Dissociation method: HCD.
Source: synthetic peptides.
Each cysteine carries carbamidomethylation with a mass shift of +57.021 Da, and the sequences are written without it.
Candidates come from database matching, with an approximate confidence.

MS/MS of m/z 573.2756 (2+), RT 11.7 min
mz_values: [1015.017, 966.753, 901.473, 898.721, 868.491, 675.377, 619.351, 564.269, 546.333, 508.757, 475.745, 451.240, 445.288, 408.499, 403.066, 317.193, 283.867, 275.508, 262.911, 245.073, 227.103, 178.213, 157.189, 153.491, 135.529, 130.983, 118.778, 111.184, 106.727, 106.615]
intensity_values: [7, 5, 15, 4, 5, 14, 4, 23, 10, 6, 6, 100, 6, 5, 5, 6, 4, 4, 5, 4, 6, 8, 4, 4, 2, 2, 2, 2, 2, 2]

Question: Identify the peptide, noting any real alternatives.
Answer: EDPEETKAAR
Match confidence: high, 99%

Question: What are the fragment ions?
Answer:
* 227.103 = int. PE
* 245.073 = b2
* 317.193 = y3
* 445.288 = y4
* 451.240 = y8(2+)
* 508.757 = y9(2+)
* 546.333 = y5
* 564.269 = precursor-H2O(2+)
* 675.377 = y6
* 901.473 = y8

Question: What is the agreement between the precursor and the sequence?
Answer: Computed m/z 573.2753, giving +0.5 ppm error.

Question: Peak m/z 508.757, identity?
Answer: The peak at m/z 508.757 comes from y9(2+), that is, the last 9 residues (DPEETKAAR), charge 2+.

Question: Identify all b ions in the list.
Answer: b2.

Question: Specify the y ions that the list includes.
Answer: y3, y4, y5, y6, y8 and y9.